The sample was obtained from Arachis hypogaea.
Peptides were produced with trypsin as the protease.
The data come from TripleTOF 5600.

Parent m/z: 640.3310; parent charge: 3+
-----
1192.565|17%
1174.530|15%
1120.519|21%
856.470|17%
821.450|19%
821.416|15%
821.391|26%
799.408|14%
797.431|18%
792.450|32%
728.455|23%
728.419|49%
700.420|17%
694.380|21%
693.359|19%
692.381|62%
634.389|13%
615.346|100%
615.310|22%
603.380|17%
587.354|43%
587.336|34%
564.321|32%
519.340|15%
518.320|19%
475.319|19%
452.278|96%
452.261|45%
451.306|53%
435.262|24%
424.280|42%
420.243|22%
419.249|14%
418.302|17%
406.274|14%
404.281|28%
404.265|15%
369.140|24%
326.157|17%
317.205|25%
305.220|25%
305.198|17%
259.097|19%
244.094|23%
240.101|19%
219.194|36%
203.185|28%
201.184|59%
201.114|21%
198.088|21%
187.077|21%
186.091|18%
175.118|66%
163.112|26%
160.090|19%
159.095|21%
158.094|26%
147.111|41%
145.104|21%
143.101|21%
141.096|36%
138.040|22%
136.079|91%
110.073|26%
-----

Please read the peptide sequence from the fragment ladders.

With m/z 640.3310 and charge 3+, the precursor has a neutral mass of 1917.971 Da.

Here is the y series, read from the C-terminus and starting from water plus a proton (19.018):
y1 175.118: +156.100 = R
y? 564.321: +389.203 = an unassigned stretch
y? 692.381: +128.060 = Q
y? 821.416: +129.035 = E
y? 1120.519: +299.103 = an unassigned stretch
Remaining mass between the last y ion and MH+: 798.46 = an unassigned stretch

The b ladder begins at 1.007 (a proton) and is read from the N-terminus:
b1 452.278: +451.271 = F with the terminal +304.21
b2 615.346: +163.068 = Y
b3 728.419: +113.073 = L/I
b? 856.470: +128.051 = perhaps Q, or A + G (order unknown)

Joining the ladders at b 728.419 and y 1120.519: 71.05 = A
Joining the ladders at b 856.470 and y 1120.519: 57.00 = G
Joining the ladders at b 856.470 and y 821.416: 242.10 = perhaps N + Q (order unknown)

The steps fix (itraq8)-FYLAG[242.10 Da]EQ[389.203 Da]R, where a mass stands for residues that they leave open. L = Leu or Ile.

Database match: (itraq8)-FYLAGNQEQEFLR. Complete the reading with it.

The gap of 242.10 is NQ, calculated 242.102.
The gap of 389.203 is EFL, calculated 389.195.
The whole peptide comes to 1917.989 Da, against 1917.971 measured.

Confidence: very strong
Fragment matches:
  158.09 y1-NH3
  175.12 y1
  424.28 a1
  452.28 b1
  564.32 y4
  587.35 a2
  615.35 b2
  692.38 y5
  700.42 a3
  728.42 b3
  821.42 y6
  856.47 b5
  1120.52 y9
  1174.53 y10-NH3